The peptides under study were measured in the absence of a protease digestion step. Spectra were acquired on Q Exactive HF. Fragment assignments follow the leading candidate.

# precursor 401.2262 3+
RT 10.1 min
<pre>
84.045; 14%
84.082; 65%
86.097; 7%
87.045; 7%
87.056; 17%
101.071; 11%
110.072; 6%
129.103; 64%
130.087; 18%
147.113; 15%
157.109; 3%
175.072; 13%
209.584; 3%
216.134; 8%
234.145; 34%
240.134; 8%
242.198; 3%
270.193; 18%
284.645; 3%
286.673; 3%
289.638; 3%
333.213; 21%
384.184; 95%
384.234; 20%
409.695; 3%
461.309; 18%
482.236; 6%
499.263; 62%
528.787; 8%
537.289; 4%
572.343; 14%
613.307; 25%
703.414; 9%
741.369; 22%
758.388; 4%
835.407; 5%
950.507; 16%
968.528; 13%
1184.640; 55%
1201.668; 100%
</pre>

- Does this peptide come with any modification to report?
  Negative.

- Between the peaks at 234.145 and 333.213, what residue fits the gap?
  Observed difference: 99.068. Matching residue: valine (V). Residue mass: 99.068.

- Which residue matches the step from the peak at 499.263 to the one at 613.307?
  The residue mass of asparagine (N) is 114.043, which matches the gap of 114.044.

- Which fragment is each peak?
  * 147.11 = y1
* 234.15 = y2
* 333.21 = y3
* 461.31 = y4
* 703.41 = y6
* 270.19 = b2
* 384.23 = b3
* 499.26 = b4
* 613.31 = b5
* 741.37 = b6
* 968.53 = b8
* 129.10 = y1-H2O
* 130.09 = y1-NH3
* 216.13 = y2-H2O
* 572.34 = y5-NH3
* 286.67 = y5-NH3²⁺
* 482.24 = b4-NH3
* 242.20 = a2
* 1201.67 = p
* 84.05 = imm. Q-NH3
* 84.08 = imm. K-NH3
* 86.10 = imm. L/I
* 87.06 = imm. N
* 101.07 = imm. Q

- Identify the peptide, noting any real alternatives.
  {"RINDNQKVSK": "confident"}

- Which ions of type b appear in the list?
  b2, b3, b4, b5, b6 and b8.